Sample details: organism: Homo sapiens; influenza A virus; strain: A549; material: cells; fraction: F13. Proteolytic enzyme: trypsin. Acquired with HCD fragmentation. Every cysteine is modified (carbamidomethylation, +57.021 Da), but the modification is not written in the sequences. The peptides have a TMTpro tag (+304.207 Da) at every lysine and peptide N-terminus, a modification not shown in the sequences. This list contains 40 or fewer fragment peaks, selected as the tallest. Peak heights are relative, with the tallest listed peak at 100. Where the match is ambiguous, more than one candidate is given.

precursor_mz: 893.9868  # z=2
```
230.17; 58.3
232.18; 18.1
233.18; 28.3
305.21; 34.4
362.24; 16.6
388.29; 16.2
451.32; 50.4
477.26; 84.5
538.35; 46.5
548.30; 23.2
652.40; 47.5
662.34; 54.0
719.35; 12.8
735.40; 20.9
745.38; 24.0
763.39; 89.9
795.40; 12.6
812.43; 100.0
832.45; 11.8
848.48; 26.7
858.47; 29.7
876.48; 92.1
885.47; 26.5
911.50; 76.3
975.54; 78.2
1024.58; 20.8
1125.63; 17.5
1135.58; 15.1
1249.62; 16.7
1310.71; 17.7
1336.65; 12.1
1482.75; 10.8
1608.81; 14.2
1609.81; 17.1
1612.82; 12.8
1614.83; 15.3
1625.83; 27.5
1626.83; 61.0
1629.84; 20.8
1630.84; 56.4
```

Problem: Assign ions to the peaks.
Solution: 451.32: y1; 538.35: y2; 652.40: y3; 812.43: y4; 911.50: y5; 1024.58: y6; 1125.63: y7; 1310.71: y9; 362.24: b1; 477.26: b2; 548.30: b3; 662.34: b4; 763.39: b5; 876.48: b6; 975.54: b7; 1135.58: b8; 1249.62: b9; 1336.65: b10; 795.40: y4-17; 745.38: b5-18; 858.47: b6-18; 735.40: a5; 848.48: a6; 885.47: prec-17^2+; 305.21: tag ion

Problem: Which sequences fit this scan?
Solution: GDANTIVCNSK
Confidence: 99%
Not ruled out: none in contention

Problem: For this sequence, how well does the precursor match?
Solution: Referenced to the computed m/z of 893.9843, the error is +2.8 ppm.

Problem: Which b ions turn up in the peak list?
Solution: b1, b2, b3, b4, b5, b6, b7, b8, b9 and b10.